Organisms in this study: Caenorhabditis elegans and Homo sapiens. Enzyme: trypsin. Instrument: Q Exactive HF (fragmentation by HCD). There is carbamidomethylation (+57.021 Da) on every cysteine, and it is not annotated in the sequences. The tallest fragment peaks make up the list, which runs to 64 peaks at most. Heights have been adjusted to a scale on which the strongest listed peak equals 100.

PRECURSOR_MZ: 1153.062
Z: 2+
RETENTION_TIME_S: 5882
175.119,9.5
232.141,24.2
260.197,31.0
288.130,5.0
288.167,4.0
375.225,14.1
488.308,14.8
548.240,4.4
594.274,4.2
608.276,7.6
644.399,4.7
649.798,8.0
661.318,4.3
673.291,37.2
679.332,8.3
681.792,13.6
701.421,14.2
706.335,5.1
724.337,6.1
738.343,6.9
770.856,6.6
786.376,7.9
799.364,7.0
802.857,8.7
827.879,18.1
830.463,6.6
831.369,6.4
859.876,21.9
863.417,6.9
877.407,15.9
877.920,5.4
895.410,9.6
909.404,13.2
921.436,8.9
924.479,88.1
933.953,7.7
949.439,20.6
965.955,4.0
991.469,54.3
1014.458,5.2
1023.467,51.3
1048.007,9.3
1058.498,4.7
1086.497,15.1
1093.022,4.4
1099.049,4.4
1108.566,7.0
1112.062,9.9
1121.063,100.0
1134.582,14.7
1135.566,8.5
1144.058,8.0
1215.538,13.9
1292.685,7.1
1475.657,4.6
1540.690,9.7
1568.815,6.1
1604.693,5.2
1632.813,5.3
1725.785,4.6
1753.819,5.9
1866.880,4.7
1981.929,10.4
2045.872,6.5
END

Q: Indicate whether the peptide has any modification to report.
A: Yes, record oxidation on M11.

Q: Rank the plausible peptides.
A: TREGNDLYHEM[Oxidation]IEGGVIDLK (confident)

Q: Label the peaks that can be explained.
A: 260.20 -> y(2) | 375.23 -> y(3) | 488.31 -> y(4) | 608.28 -> b(10)(2+) | 644.40 -> y(6) | 673.29 -> b(6) | 681.79 -> b(11)(2+) | 701.42 -> y(7) | 738.34 -> b(12)(2+) | 786.38 -> b(7) | 802.86 -> b(13)(2+) | 830.46 -> y(8) | 831.37 -> b(14)(2+) | 859.88 -> b(15)(2+) | 909.40 -> b(16)(2+) | 949.44 -> b(8) | 965.96 -> b(17)(2+) | 1014.46 -> b(18)-H2O(2+) | 1023.47 -> b(18)(2+) | 1058.50 -> a(9) | 1086.50 -> b(9) | 1121.06 -> prec-CH4SO(2+) | 1144.06 -> prec-H2O(2+) | 1215.54 -> b(10) | 1292.69 -> y(12)-CH4SO | 1475.66 -> b(12) | 1604.69 -> b(13) | 1753.82 -> b(16)-CH4SO | 1981.93 -> b(18)-CH4SO